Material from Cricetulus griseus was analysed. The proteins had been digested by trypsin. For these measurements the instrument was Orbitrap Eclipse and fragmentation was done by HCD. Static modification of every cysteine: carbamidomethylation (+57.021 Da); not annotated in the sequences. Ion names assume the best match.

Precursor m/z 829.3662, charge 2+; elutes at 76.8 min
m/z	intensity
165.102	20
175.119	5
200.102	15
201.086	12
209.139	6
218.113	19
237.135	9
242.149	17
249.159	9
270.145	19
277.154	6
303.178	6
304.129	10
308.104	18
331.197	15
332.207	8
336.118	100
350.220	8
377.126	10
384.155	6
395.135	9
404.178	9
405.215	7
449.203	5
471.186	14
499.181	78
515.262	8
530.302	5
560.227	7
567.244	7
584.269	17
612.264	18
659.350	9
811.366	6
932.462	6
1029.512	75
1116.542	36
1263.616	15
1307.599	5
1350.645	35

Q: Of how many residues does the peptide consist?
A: Length: 13 residues.

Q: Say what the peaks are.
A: {"y1 +R": 175.119, "y2 +Q": 303.178, "y4 +QV": 530.302, "y5 +E": 659.350, "y7 +CI": 932.462, "y8 +P": 1029.512, "y8++": 515.262, "y9 +S": 1116.542, "y10 +F": 1263.616, "y11 +S": 1350.645, "b2 +FC": 308.104, "b3 +S": 395.135, "b3-H2O": 377.126}

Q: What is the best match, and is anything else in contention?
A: FCSFSPCIEQVQR
Certainty: fairly confident, 90%

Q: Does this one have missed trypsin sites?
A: No missed sites.

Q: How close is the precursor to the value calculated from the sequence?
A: Error -12.7 ppm vs. calculated m/z 829.3767.

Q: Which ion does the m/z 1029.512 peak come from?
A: The identity of the m/z 1029.512 peak is y8: the last 8 residues (PCIEQVQR), charge 1+.